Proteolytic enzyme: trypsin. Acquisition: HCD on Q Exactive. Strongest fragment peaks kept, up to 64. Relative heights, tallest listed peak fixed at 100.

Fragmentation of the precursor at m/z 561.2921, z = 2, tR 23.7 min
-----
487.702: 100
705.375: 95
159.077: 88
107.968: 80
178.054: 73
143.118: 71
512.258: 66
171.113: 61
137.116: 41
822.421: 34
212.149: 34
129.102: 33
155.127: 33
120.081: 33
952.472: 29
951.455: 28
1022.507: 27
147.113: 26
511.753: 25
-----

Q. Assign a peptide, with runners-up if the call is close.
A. VAEWR(+10)EEGK(+8)
P(correct): 99%

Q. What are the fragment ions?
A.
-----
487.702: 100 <none>
705.375: 95 <none>
159.077: 88 <none>
107.968: 80 <none>
178.054: 73 <none>
143.118: 71 <a2>
512.258: 66 <none>
171.113: 61 <b2>
137.116: 41 <y1-H2O>
822.421: 34 <y6>
212.149: 34 <y2>
129.102: 33 <none>
155.127: 33 <y1>
120.081: 33 <none>
952.472: 29 <none>
951.455: 28 <y7>
1022.507: 27 <y8>
147.113: 26 <none>
511.753: 25 <y8^2+>
-----